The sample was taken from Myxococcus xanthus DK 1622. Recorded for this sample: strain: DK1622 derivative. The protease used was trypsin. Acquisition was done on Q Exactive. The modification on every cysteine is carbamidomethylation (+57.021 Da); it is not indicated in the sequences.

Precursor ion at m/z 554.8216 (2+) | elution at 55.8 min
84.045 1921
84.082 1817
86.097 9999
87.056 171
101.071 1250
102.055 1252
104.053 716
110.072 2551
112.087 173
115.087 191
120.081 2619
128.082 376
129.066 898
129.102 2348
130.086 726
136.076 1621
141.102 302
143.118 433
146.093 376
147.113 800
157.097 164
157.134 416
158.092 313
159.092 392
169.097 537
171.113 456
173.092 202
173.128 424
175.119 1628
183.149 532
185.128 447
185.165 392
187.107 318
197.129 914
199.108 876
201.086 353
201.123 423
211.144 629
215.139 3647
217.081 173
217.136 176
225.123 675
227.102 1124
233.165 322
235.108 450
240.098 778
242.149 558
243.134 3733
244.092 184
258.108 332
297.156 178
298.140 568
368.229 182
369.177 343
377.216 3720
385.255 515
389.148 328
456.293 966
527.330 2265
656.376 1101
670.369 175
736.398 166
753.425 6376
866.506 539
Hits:
* ELLPEAAPLR	0.99
Modified residues: none; Chemical formula: C50H85N13O15; Calculated mass: 1107.6288 Da; Explained intensity: 64%; Taxon: Myxococcus xanthus; Measured neutral mass: 1107.629 Da
Marked peaks:
84.045 1921 E-H2O immonium
84.082 1817 ?
86.097 9999 L/I immonium
87.056 171 ?
101.071 1250 ?
102.055 1252 a1
104.053 716 ?
110.072 2551 ?
112.087 173 R-NH3 immonium
115.087 191 ?
120.081 2619 ?
128.082 376 ?
129.066 898 ?
129.102 2348 ?
130.086 726 ?
136.076 1621 ?
141.102 302 AP-CO internal
143.118 433 ?
146.093 376 ?
147.113 800 ?
157.097 164 ?
157.134 416 ?
158.092 313 y1-NH3
159.092 392 ?
169.097 537 AP internal
171.113 456 ?
173.092 202 EA-CO internal
173.128 424 ?
175.119 1628 y1
183.149 532 LP-CO internal
185.128 447 ?
185.165 392 ?
187.107 318 ?
197.129 914 ?
199.108 876 PE-CO internal
201.086 353 EA internal
201.123 423 ?
211.144 629 LP internal
215.139 3647 a2
217.081 173 ?
217.136 176 ?
225.123 675 b2-H2O
227.102 1124 PE internal
233.165 322 ?
235.108 450 ?
240.098 778 ?
242.149 558 ?
243.134 3733 b2
244.092 184 ?
258.108 332 ?
297.156 178 ?
298.140 568 PEA internal
368.229 182 y3-NH3
369.177 343 PEAA internal
377.216 3720 y7^2
385.255 515 y3
389.148 328 ?
456.293 966 y4
527.330 2265 y5
656.376 1101 y6
670.369 175 ?
736.398 166 y7-NH3
753.425 6376 y7
866.506 539 y8